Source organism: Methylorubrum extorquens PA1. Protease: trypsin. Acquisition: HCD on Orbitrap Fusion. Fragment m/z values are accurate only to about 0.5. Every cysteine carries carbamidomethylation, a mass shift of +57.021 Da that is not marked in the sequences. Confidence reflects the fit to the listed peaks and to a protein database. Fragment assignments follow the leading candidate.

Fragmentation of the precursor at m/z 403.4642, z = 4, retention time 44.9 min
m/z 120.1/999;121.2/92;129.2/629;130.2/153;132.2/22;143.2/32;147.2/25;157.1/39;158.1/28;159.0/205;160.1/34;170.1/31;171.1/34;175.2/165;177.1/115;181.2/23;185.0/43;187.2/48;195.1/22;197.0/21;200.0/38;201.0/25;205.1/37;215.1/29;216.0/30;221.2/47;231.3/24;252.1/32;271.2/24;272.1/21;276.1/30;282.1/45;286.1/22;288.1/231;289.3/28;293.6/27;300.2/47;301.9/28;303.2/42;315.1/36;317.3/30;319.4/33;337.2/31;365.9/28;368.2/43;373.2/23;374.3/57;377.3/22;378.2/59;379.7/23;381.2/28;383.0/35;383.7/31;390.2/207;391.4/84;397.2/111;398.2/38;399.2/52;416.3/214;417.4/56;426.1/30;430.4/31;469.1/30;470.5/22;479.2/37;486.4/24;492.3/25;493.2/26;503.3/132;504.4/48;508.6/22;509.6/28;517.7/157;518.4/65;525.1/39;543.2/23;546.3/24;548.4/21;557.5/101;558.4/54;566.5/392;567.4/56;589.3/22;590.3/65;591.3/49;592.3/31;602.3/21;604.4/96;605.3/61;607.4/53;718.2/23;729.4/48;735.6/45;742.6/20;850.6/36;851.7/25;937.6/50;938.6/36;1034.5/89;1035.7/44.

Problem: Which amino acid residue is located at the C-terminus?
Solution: Residue: arginine (R).

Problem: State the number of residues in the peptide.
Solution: Peptide length = 14 residues.

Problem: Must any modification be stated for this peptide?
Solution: No modification to report.

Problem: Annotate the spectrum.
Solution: 175.2 is y1 +R | 390.2 is y3 +SK | 503.3 is y4 +I | 604.4 is y5 +T | 1034.5 is y9 | 517.7 is y9++ | 566.5 is y10++ +P | 205.1 is b2 +FG | 557.5 is y10-H2O++ | 177.1 is a2 | 120.1 is imm F | 1035.7 is y9 13C

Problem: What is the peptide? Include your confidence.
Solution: FGFKPPSDMTISKR
Confidence: almost certain, 99%

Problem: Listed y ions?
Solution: y1, y3, y4, y5, y9 and y10.